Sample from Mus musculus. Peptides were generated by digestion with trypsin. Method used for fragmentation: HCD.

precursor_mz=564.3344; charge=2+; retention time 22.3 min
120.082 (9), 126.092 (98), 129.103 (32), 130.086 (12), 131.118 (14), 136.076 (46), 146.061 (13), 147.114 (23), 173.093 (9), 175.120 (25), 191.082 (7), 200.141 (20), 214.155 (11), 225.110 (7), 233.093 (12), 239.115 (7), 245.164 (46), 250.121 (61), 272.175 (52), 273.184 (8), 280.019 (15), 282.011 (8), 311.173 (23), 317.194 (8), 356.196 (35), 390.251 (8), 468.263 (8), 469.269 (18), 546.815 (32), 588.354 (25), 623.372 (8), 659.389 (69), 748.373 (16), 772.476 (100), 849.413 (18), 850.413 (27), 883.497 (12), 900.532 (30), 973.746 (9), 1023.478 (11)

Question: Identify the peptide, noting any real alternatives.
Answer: VQQLERQVK - confident, 98%

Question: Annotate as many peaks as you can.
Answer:
* 147.114 = y1
* 659.389 = y5
* 772.476 = y6
* 900.532 = y7
* 356.196 = b3
* 129.103 = y1-H2O
* 130.086 = y1-NH3
* 200.141 = a2

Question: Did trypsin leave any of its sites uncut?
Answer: The count is 1, after R6.

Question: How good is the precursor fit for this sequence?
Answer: Since the calculated m/z is 564.3302, the error works out to +7.4 ppm.